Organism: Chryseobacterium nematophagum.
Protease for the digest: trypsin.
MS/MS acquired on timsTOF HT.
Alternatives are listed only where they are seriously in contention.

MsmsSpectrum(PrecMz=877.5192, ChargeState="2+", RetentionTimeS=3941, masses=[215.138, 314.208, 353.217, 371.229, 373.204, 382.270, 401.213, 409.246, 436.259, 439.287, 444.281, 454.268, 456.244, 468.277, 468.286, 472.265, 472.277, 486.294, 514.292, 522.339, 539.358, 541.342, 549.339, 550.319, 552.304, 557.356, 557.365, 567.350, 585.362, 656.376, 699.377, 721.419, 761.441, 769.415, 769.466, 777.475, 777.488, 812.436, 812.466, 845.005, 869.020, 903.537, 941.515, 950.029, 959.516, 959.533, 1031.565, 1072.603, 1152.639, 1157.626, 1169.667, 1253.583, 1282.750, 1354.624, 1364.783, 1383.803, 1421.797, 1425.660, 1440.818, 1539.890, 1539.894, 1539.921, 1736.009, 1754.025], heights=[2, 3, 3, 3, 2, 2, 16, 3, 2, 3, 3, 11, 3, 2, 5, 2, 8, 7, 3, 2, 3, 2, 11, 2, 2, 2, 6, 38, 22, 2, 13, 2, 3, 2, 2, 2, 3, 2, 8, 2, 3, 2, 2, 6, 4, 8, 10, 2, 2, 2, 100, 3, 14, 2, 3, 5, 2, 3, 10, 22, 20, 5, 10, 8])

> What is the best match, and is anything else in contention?
TLVGTLPIFLNALPER
Chance of being right: 0.99
Could also be: none found

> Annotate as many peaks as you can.
401.21 (y3) | 514.29 (y4) | 699.38 (y6) | 812.47 (y7) | 959.53 (y8) | 1072.60 (y9) | 1169.67 (y10) | 1282.75 (y11) | 1383.80 (y12) | 1440.82 (y13) | 1539.89 (y14) | 215.14 (b2) | 314.21 (b3) | 371.23 (b4) | 472.28 (b5) | 585.36 (b6) | 941.52 (y8-H2O) | 1152.64 (y10-NH3) | 761.44 (y14-H2O 2+) | 353.22 (b4-H2O) | 454.27 (b5-H2O) | 567.35 (b6-H2O) | 777.49 (b8-H2O) | 444.28 (a5) | 557.37 (a6) | 1754.03 (p) | 656.38 (internal-PIFLNA)

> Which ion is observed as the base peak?
The ion y10 gives the peak at m/z 1169.667; it corresponds to the last 10 residues (PIFLNALPER), charge 1+.